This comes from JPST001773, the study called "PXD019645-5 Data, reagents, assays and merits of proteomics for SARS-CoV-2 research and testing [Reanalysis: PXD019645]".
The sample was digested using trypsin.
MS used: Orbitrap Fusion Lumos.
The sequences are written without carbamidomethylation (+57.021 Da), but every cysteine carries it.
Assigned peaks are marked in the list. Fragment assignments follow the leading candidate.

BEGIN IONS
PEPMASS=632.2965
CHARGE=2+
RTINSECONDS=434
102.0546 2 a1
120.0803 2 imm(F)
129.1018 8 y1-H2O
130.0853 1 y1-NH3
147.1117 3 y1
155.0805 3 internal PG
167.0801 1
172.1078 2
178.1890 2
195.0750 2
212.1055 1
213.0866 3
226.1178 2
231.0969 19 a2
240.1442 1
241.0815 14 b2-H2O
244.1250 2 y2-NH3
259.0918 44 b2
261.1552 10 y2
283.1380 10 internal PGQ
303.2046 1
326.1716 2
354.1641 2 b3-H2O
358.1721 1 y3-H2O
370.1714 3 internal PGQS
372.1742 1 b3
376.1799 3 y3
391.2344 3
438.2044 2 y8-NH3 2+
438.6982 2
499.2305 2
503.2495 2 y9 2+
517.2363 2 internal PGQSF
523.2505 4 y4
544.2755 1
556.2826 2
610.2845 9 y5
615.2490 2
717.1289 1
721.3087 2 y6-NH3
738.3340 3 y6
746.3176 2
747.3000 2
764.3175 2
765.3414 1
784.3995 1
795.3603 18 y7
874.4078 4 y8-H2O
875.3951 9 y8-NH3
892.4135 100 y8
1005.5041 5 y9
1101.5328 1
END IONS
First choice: EELPGQSFDNK (0.99)
PTMs: none
Molecular formula: C54H82N14O21
Calculated monoisotopic mass: 1262.5779 Da
Error: +0.4 ppm
Intensity explained: 88%
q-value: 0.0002
Observed mass: 1262.578 Da
Stretches of unproven order: none